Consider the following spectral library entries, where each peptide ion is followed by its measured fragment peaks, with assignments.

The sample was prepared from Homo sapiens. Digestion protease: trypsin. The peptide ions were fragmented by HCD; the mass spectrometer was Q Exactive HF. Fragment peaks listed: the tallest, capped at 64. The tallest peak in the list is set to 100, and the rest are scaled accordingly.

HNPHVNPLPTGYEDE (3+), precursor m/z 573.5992
120.0810: 14
129.1027: 9
130.0501: 26 "y1-18"
136.0756: 81 "Imm-Y"
147.1127: 12
148.0604: 54 "y1"
169.1335: 76
171.1133: 8
175.1189: 28
181.0977: 9
183.1491: 14
185.0554: 22
193.0970: 17
197.1282: 48
199.0711: 12
199.1073: 14
199.1811: 8
203.0660: 10
205.0971: 11
214.1178: 10
217.0814: 10
221.0918: 11
227.0653: 26
228.0494: 15
235.1185: 10
238.1189: 29 "internal PTG-18"
245.0766: 39 "y2-18"
252.1089: 31 "b2"
256.1281: 26 "internal PTG"
263.0872: 79 "y2"
311.1726: 32 "internal VNP"
350.1706: 75 "b6^2+"
356.1081: 8
382.2077: 27
391.1968: 31
398.6959: 83 "b7^2+"
411.2457: 17
437.2296: 27
441.2395: 62
448.2302: 14 "internal NPHV"
455.2372: 55 "b8^2+"
476.2775: 9
486.2204: 17 "b4"
540.2906: 22
546.2917: 10
548.2354: 12 "internal PTGYE"
551.2460: 9
557.2928: 10 "a5"
565.2492: 8
575.2913: 13
582.7997: 20 "b11^2+"
585.2881: 23 "b5"
653.3723: 59
658.3704: 10 "internal PHVNPL"
663.2631: 18 "internal PTGYED"
678.3464: 11
685.2504: 9
699.3315: 38 "b6"
766.4570: 40
837.4897: 25
881.4768: 16 "a8"
909.4667: 60 "b8"
951.5372: 100
1050.5977: 18
Conf.: 99%

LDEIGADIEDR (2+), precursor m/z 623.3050
120.0809: 64
129.1024: 20
130.0864: 10
136.0760: 11
145.0974: 14
147.1129: 25
155.0818: 7
159.0917: 7
166.0615: 8
171.1130: 8
173.0921: 26
175.1185: 35 "y1"
176.1069: 61
183.1127: 10
197.1281: 14
201.1233: 23 "a2"
210.2117: 10
215.1392: 15
221.1284: 69
223.1557: 9
226.1192: 7
229.1180: 65 "b2"
230.1169: 6
231.1127: 77
242.1508: 7 "internal IGA"
244.1652: 18
245.0765: 18
249.1236: 37
249.1595: 7
251.1506: 34
256.1292: 11
257.1292: 6
266.1613: 23
284.1716: 62
290.1458: 14 "y2"
301.1870: 12
302.1495: 37
327.1657: 9
340.1510: 7 "b3-18"
358.1609: 51 "b3"
364.2338: 8
379.2448: 7
397.2557: 27
403.1983: 12
419.1903: 9 "y3"
425.2434: 7
489.7895: 8
498.7960: 8
532.2725: 25 "y4"
553.3458: 35
566.2797: 11
647.2978: 15 "y5"
666.4307: 19
718.3367: 13 "y6"
753.4603: 45
775.3571: 100 "y7"
824.5012: 40
888.4379: 30 "y8"
925.5456: 42
996.5858: 51
1017.4797: 15 "y9"
1097.6344: 6
1131.5187: 8
1132.5195: 13 "y10"
Conf.: 99%

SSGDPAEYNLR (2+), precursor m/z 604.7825
120.0808: 8
129.0657: 8
129.1024: 31
130.0861: 11
136.0756: 15 "Imm-Y"
141.1014: 7
147.0761: 21 "a2"
147.1127: 27
157.0607: 8 "b2-18"
158.0918: 6 "y1-17"
169.0971: 9
171.1123: 12
171.1493: 34
175.0713: 28 "b2"
175.1190: 40 "y1"
186.1238: 6
199.1442: 20
201.0871: 9
201.1232: 8
204.1344: 35
209.8032: 7
210.2522: 7
213.0868: 8
214.0823: 16 "b3-18"
225.0987: 7
233.0952: 8
244.1652: 9
246.1818: 6
260.0875: 11 "internal SGD"
270.1077: 6 "internal GDP"
288.1177: 7
288.2033: 7 "y2"
298.1394: 9 "internal PAE"
300.1551: 24
302.5848: 6
305.1818: 59
329.1083: 9 "b4-18"
333.2125: 11
341.1824: 13
347.1212: 14 "b4"
355.1983: 7
359.2062: 8
373.2090: 17
401.2031: 13
416.2120: 10
431.7249: 40 "y7^2+"
434.2234: 11
458.2243: 12
488.3189: 8
489.3220: 43
491.2480: 20
517.2635: 9
565.3050: 22 "y4"
568.3073: 8
586.3200: 35
694.3542: 24 "y5"
710.3068: 19
765.3870: 28 "y6"
809.3758: 19
862.2533: 6
862.4414: 100 "y7"
938.4139: 7
1009.4586: 38
1034.4839: 11 "y9"
Conf.: 99%